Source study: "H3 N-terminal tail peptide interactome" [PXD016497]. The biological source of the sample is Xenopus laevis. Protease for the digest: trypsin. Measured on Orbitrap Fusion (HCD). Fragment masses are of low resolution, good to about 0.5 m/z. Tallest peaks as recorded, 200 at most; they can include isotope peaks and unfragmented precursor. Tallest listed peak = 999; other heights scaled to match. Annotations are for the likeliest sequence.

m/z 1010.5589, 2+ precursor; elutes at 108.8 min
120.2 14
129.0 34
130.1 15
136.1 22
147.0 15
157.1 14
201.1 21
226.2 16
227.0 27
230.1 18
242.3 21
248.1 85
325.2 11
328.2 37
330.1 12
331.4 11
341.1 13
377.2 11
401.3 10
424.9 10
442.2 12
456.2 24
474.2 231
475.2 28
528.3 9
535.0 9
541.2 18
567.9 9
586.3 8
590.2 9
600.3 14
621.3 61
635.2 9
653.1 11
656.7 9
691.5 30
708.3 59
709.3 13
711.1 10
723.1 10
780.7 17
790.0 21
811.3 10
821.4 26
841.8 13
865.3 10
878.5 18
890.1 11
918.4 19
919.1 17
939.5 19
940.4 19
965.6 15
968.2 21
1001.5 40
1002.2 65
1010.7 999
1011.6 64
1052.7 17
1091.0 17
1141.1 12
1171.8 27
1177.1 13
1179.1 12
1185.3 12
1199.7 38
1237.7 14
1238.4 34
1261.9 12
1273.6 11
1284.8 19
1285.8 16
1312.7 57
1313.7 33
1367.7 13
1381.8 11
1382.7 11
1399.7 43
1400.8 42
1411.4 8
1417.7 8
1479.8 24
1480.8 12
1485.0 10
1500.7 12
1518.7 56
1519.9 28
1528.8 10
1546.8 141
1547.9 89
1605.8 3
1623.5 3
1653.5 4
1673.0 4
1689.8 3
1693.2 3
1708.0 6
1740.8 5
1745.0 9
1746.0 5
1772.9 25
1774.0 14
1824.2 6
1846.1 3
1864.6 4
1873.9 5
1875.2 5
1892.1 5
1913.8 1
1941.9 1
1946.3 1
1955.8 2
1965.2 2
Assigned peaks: 147.0 (y1 +K), 248.1 (y2 +T), 377.2 (y3 +Q(deam)), 474.2 (y4 +P), 621.3 (y5 +F), 708.3 (y6 +S), 821.4 (y7 +L), 1237.7 (y10 +RLF), 1479.8 (y12 +LE), 790.0 (y13^2+ +V), 1708.0 (y14 +E), 890.1 (y15^2+ +A), 918.4 (y16^2+ +G), 242.3 (b3 +ALG), 442.2 (b5 +AE), 541.2 (b6 +V), 939.5 (b9 +LER), 1052.7 (b10 +L), 1199.7 (b11 +F), 1312.7 (b12 +L), 1399.7 (b13 +S), 1546.8 (b14 +F), 1772.9 (b16 +PQ(deam)), 1873.9 (b17 +T), 129.0 (y1-H2O), 230.1 (y2-H2O), 456.2 (y4-H2O), 1381.8 (b13-H2O), 1382.7 (b13-NH3), 1528.8 (b14-H2O), 157.1 (a2), 1284.8 (a12), 1518.7 (a14), 1745.0 (a16), 1001.5 (precursor-H2O^2+), 475.2 (y4 iso1), 709.3 (y6 iso1), 1313.7 (b12 iso1), 1400.8 (b13 iso1), 1480.8 (y12 iso1), 1547.9 (b14 iso1), 1774.0 (b16 iso1)
Top hit: ALGAEVLERLFLSFPQ(deam)TK, very strong
Mods: deamidation on Q16; Formula: C94H150N22O27; Calculated mass: 2019.1041 Da; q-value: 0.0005; Order not fixed by the main ion series: A1-L2, L7-E8